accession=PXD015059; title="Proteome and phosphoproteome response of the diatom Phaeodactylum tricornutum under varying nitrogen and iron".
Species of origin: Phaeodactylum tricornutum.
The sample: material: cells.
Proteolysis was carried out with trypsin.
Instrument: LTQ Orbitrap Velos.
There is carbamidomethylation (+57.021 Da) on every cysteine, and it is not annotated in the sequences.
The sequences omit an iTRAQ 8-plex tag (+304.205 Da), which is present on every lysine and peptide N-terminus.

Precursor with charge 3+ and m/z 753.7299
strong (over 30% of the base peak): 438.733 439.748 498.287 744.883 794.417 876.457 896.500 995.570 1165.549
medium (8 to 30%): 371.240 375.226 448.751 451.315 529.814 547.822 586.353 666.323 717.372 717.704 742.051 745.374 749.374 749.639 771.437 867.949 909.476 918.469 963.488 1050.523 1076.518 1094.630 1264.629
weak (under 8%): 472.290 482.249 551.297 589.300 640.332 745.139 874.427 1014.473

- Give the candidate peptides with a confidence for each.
  FTLTEVVDSSPIDVNYR
Conf.: 99%

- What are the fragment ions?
  551.30 -> y4+; 666.32 -> y5+; 876.46 -> y7+; 438.73 -> y7++; 963.49 -> y8+; 482.25 -> y8++; 1050.52 -> y9+; 1165.55 -> y10+; 1264.63 -> y11+; 896.50 -> b5+; 995.57 -> b6+; 1094.63 -> b7+

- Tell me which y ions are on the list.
  y4, y5, y7, y8, y9, y10 and y11.